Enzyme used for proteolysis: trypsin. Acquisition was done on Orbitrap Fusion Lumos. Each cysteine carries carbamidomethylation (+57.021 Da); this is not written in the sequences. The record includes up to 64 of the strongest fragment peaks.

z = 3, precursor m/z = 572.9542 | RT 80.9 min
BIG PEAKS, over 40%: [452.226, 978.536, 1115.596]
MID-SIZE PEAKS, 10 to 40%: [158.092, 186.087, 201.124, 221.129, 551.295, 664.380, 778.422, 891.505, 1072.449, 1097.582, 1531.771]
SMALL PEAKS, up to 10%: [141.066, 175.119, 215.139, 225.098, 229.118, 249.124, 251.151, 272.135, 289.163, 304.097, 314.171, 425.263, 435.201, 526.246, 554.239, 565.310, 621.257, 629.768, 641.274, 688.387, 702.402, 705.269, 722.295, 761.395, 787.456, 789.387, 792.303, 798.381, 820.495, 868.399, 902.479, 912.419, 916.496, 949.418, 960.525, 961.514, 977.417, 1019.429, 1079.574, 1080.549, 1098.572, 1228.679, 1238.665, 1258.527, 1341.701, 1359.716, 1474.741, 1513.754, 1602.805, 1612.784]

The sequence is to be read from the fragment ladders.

The precursor's neutral mass is 1715.841 Da, given m/z 572.9542 and charge 3+.

y ladder (C-terminus first), start = water + proton (19.018):
y1 175.119: +156.101 = R
y2 289.163: +114.044 = N
y3 452.226: +163.063 = Y
y4 551.295: +99.069 = V
y5 664.380: +113.085 = L/I
y6 778.422: +114.042 = N
y7 891.505: +113.083 = L/I
y8 978.536: +87.031 = S
y9 1115.596: +137.060 = H
y10 1228.679: +113.083 = L/I
y11 1359.716: +131.037 = M
y12 1474.741: +115.025 = D
y13 1531.771: +57.030 = G
y14 1602.805: +71.034 = A
What is left from the last y ion to MH+: 114.04 = N

Result: NAGDMIHSLNLVYNR, 1715.841 Da (calculated). The ladders do not distinguish L from I.

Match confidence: 99%
Assignments: 175.119: y1; 289.163: y2; 452.226: y3; 551.295: y4; 664.380: y5; 778.422: y6; 891.505: y7; 978.536: y8; 1115.596: y9; 1228.679: y10; 1359.716: y11; 1474.741: y12; 1531.771: y13; 1602.805: y14; 186.087: b2; 272.135: y2-NH3; 435.201: y3-NH3; 761.395: y6-NH3; 960.525: y8-H2O; 961.514: y8-NH3; 1097.582: y9-H2O; 1098.572: y9-NH3; 1341.701: y11-H2O; 1513.754: y13-H2O; 225.098: b3-H2O; 722.295: b7-NH3; 158.092: a2; 201.124: internal SL; 251.151: internal IH; 304.097: internal GDM